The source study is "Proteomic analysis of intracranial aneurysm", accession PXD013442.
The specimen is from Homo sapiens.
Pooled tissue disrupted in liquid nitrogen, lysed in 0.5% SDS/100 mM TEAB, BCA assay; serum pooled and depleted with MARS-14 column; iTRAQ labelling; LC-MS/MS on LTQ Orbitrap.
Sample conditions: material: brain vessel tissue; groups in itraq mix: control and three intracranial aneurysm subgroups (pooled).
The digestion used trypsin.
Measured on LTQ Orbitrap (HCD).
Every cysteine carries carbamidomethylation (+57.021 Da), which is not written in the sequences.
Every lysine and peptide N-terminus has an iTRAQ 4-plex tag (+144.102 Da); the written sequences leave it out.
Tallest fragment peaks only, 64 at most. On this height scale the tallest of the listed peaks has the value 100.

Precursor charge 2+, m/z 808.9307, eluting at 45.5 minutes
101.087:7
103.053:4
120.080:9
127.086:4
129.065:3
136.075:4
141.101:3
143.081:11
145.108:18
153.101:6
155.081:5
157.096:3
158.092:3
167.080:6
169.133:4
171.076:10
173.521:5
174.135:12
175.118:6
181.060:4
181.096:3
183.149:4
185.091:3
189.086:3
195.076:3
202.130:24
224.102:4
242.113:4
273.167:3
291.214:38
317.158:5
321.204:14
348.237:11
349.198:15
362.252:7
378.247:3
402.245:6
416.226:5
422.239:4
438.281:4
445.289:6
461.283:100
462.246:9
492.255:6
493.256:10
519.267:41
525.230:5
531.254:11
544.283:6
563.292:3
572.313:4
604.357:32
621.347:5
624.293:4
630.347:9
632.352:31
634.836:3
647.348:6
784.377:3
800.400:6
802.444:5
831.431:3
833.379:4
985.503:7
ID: GFP(ox)GLPGPSGEP(ox)GK
Conf.: 75%
Precursor neutral mass: 1615.847 Da
Annotated peaks:
461.283	y3
519.267	b4
291.214	y1
604.357	a5
632.352	b5
202.130	b1
145.108	whole tag
349.198	b2
321.204	a2
174.135	a1
348.237	y2
143.081	int. P(ox)G-CO
171.076	int. P(ox)G
493.256	y9 2+
462.246	b3
120.080	F immonium
985.503	y9
647.348	y5
167.080	int. PS-H2O
525.230	int. PGPSGE
155.081	int. PG
127.086	int. PG-CO
224.102	int. GPS-H2O
572.313	y4-H2O
242.113	int. GPS
185.091	int. PS
634.836	y12 2+
831.431	y7
157.096	int. PS-CO